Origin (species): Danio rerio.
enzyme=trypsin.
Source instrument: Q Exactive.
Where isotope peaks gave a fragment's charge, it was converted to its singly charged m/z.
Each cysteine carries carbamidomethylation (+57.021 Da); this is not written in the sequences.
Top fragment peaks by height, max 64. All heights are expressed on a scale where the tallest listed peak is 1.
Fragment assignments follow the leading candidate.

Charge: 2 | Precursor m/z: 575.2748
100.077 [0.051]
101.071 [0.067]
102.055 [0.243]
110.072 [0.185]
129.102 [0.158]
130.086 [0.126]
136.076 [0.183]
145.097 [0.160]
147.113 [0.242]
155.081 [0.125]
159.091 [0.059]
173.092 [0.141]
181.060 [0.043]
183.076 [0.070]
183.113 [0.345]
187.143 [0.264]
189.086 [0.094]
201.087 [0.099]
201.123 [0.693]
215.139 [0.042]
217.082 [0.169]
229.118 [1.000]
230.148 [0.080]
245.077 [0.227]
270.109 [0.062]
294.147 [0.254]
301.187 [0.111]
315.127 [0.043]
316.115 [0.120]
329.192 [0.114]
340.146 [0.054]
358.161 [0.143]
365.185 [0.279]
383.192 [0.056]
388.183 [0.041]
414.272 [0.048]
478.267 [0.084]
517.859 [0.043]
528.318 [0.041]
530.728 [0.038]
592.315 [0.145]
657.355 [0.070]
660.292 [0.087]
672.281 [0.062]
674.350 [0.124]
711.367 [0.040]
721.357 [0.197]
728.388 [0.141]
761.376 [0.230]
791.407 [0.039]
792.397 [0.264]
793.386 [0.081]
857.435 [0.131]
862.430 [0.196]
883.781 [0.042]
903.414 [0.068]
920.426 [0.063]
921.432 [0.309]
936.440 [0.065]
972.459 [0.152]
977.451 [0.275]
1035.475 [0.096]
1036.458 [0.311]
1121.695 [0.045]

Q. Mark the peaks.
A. 147.113 y1; 294.147 y2; 365.185 y3; 478.267 y4; 592.315 y5; 721.357 y6; 792.397 y7; 921.432 y8; 1036.458 y9; 229.118 b2; 358.161 b3; 672.281 b6; 129.102 y1-H2O; 130.086 y1-NH3; 230.148 y2-CH4SO; 301.187 y3-CH4SO; 414.272 y4-CH4SO; 657.355 y6-CH4SO; 388.183 y7-NH3 2+; 857.435 y8-CH4SO; 903.414 y8-H2O; 972.459 y9-CH4SO; 340.146 b3-H2O; 201.123 a2; 173.092 int(EA-CO); 183.076 int(EA-H2O); 201.087 int(EA); 217.082 int(DE-CO); 245.077 int(DE); 315.127 int(AEN); 316.115 int(DEA); 102.055 E immonium

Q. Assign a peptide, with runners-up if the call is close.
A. {"LDEAENLAM[+15.9949]K": "98%"}

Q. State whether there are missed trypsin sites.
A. No.